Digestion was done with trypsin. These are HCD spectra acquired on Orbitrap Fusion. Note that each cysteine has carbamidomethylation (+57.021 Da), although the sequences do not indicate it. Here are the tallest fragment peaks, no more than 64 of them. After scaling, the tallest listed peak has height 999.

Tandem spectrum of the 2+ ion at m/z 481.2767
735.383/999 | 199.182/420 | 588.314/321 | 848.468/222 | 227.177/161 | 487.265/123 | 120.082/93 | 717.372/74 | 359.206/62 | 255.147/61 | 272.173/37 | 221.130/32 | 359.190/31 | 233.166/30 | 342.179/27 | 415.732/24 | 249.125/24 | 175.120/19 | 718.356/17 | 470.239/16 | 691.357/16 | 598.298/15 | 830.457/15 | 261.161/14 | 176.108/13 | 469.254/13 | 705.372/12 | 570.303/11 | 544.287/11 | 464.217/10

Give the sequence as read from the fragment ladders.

Charge 2+ and m/z 481.2767 put the neutral mass of the precursor at 960.539 Da.

With water plus a proton (19.018) as the starting point, the y ladder from the C-terminus reads:
y1 175.120: +156.102 = R
y2 272.173: +97.053 = P
y3 359.206: +87.033 = S
y4 487.265: +128.059 = Q
y5 588.314: +101.049 = T
y6 735.383: +147.069 = F
y7 848.468: +113.085 = L/I
Last y ion to whole peptide (MH+): 113.08 = L/I

The matched peptide is ILFTQSPR, calculated mass 960.539 Da. Caveat: nothing in these steps tells L from I.

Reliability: high
Fragment matches: immonium F 120.082; y1 175.120; a2 199.182; internal-FT-CO 221.130; b2 227.177; internal-LF-CO 233.166; internal-FT 249.125; y2-NH3 255.147; internal-LF 261.161; y2 272.173; y3-NH3 342.179; y6-H2O^2 359.190; y3 359.206; y7-H2O^2 415.732; internal-FTQS 464.217; y4-H2O 469.254; y4-NH3 470.239; y4 487.265; y5-H2O 570.303; y5 588.314; y6-H2O 717.372; y6-NH3 718.356; y6 735.383; y7-H2O 830.457; y7 848.468